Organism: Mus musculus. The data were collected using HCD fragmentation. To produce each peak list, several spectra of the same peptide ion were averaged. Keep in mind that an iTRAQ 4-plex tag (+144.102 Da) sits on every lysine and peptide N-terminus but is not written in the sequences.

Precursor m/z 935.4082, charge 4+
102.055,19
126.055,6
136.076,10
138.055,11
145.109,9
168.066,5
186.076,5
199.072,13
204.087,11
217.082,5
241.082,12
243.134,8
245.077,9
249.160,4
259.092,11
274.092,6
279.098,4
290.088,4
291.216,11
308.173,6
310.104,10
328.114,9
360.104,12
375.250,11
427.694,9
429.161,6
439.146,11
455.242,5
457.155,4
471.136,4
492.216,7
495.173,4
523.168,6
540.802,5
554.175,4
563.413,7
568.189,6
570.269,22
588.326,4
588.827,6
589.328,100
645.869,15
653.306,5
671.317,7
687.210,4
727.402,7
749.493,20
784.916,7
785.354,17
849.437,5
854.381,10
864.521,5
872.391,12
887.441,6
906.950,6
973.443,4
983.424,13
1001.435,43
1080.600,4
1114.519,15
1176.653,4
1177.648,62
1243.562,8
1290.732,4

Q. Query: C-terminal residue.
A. Lysine, written K.

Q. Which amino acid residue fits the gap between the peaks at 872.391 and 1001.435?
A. The gap equals 129.044 and corresponds to glutamate (E), which has a residue mass of 129.043.

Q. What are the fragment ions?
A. y1+ 291.216, y2+ 563.413, y3+ 749.493, y3++ 375.250, y4+ 864.521, y6+ 1080.600, y6++ 540.802, y7+ 1177.648, y7++ 589.328, y8+ 1290.732, y8++ 645.869, y9++ 727.402, y10++ 784.916, y11++ 849.437, y12++ 906.950, b1+ 308.173, b2+ 455.242, b3+ 570.269, b4+ 671.317, b5+ 785.354, b6+ 872.391, b7+ 1001.435, b8+ 1114.519, b9+ 1243.562, b4-H2O+ 653.306, b6-H2O+ 854.381, b7-H2O+ 983.424, a7+ 973.443, DT-H2O internal 199.072, DT internal 217.082, EE-H2O internal 241.082, EI internal 243.134, ED internal 245.077, EE internal 259.092, DY internal 279.098, DED internal 360.104, PSED internal 429.161, DEDY internal 523.168, PSEDWK internal 887.441, E immonium 102.055, Y immonium 136.076, tag ion 145.109

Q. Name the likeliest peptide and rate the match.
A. YFDTNSEIEEES[Phospho]EEDEDYIPSEDWKK
Probability correct: 99%

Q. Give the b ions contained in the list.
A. b1, b2, b3, b4, b5, b6, b7, b8 and b9.

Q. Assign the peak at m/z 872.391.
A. m/z 872.391 represents b6+, namely the first 6 residues (YFDTNS), charge 1+.

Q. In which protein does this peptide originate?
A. Mesoderm induction early response protein 1 (Mier1, Q5UAK0), residues 154 to 179.